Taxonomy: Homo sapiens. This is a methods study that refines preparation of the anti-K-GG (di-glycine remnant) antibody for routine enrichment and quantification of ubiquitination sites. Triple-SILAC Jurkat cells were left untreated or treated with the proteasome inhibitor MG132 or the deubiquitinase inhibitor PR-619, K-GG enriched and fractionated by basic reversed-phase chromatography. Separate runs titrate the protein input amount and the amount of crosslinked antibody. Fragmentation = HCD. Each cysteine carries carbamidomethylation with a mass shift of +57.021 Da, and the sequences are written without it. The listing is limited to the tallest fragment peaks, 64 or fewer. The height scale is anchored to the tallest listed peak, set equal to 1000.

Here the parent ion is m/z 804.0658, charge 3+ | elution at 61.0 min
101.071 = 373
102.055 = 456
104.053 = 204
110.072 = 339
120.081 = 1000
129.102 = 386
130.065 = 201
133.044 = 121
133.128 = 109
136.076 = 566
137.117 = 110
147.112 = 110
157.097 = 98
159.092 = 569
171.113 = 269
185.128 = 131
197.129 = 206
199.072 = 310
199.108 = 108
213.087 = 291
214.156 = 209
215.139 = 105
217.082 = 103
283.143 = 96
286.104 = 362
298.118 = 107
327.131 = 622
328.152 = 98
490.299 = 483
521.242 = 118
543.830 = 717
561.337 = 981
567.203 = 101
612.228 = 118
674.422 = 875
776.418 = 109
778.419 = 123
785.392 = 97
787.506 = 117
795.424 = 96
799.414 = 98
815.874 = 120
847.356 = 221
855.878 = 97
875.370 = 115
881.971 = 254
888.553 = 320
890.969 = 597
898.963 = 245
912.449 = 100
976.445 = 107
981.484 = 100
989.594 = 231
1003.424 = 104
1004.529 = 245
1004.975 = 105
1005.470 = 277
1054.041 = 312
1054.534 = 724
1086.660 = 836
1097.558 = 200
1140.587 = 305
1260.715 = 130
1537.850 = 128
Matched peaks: 102.055 = a1 | 120.081 = immonium F | 171.113 = internal-PT-CO | 185.128 = internal-LA | 197.129 = internal-TL-H2O | 199.072 = b2-H2O | 199.108 = internal-PT | 213.087 = internal-PD | 215.139 = internal-TL | 217.082 = b2 | 286.104 = b3-H2O | 327.131 = internal-PDN | 490.299 = y4 | 521.242 = internal-PFFE | 543.830 = y10^2+ | 561.337 = y5 | 612.228 = b6-H2O | 674.422 = y6 | 787.506 = y7 | 881.971 = y16-H2O^2+ | 888.553 = y8 | 989.594 = y9 | 1003.424 = b9-H2O | 1054.041 = y19^2+ | 1054.534 = y19^2+ iso1 | 1086.660 = y10 | 1097.558 = y20^2+ | 1260.715 = y12
First choice: ESSPDNPFFESSPTTLLATKKN
Assignment confidence: near certain, 99%
Precursor mass error: +2.3 ppm
Order not shown by the fragments: E1-S2, P4-E10, T19-N22